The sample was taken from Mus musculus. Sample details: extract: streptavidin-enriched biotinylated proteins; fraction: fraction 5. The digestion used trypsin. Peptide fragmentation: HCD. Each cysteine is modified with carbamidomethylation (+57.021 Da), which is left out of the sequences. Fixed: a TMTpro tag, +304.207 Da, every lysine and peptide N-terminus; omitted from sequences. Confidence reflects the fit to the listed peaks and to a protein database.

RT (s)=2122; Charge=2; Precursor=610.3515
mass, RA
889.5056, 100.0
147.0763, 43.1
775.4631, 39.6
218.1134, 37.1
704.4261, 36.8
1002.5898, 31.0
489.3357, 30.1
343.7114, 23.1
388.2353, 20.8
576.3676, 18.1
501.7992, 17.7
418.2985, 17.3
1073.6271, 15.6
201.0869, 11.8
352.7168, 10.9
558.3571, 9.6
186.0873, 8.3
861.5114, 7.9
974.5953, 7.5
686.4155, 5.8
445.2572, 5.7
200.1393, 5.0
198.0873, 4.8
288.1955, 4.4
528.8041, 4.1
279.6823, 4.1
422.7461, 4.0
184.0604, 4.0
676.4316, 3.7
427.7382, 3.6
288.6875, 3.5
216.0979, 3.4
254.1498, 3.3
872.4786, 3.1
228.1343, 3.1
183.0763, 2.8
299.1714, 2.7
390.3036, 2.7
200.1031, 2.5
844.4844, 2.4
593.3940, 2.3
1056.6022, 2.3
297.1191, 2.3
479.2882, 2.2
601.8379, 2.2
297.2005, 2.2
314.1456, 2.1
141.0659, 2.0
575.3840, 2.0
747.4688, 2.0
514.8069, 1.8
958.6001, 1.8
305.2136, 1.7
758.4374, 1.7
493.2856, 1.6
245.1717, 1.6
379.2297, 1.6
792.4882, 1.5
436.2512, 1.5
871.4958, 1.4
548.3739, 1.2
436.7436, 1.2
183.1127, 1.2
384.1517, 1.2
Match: LASQANIAQ
Match probability: 0.99
Modifications: only the fixed ones
Precursor error: -0.7 ppm
Share of listed intensity explained: 77%
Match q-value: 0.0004
Ions assigned:
- y1, 147.0763
- AN internal, 186.0873
- SQ-H2O internal, 198.0873
- y2-H2O, 200.1031
- NI-CO internal, 200.1393
- y2-NH3, 201.0869
- SQ internal, 216.0979
- y2, 218.1134
- NI internal, 228.1343
- ANI internal, 299.1714
- cleaved tag, 305.2136
- QAN internal, 314.1456
- a1, 390.3036
- b1, 418.2985
- b2, 489.3357
- a3, 548.3739
- b3-H2O, 558.3571
- b3, 576.3676
- p-NH3++, 601.8379
- a4, 676.4316
- b4-H2O, 686.4155
- b4, 704.4261
- a5, 747.4688
- b5-NH3, 758.4374
- b5, 775.4631
- a6, 861.5114
- b6-H2O, 871.4958
- b6-NH3, 872.4786
- b6, 889.5056
- a7, 974.5953
- b7, 1002.5898
- b8-NH3, 1056.6022
- b8, 1073.6271